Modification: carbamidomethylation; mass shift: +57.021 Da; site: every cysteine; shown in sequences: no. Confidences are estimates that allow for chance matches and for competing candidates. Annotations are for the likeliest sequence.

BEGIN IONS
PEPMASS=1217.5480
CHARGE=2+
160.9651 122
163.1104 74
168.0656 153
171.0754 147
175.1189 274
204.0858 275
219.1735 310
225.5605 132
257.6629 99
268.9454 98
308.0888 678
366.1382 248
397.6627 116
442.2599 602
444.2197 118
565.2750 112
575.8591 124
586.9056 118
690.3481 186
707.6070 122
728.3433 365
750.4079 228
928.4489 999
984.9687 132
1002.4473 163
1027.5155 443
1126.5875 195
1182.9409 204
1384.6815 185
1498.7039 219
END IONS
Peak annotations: 175.12 -> y(1) +R, 565.28 -> y(4) +NFE, 728.34 -> y(5) +Y, 928.45 -> y(7) +SL, 1027.52 -> y(8) +V, 1126.59 -> y(9) +V, 1384.68 -> y(11) +EE, 1498.70 -> y(12) +N
Proposed peptide: GCIEM[Oxidation]DTLNEEVVSLYNFER
Conf.: fairly high
Chemical formula: C103H160N26O38S2 | Backbone bonds with an ion: 8 of 19 | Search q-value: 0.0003 | Protein's organism: Homo sapiens | Measured neutral mass: 2433.081 Da | Order not fixed by the main ion series: G1-L8, S14-L15, N17-E19

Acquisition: Species of origin: Homo sapiens. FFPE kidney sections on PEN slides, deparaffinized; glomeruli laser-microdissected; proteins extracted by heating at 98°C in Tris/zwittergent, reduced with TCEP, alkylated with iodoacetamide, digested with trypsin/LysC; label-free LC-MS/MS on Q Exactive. Experimental condition: material: kidney glomeruli (laser-microdissected, FFPE biopsy); clinical group: primary focal segmental glomerulosclerosis. Protease used: trypsin. Spectra from Q Exactive.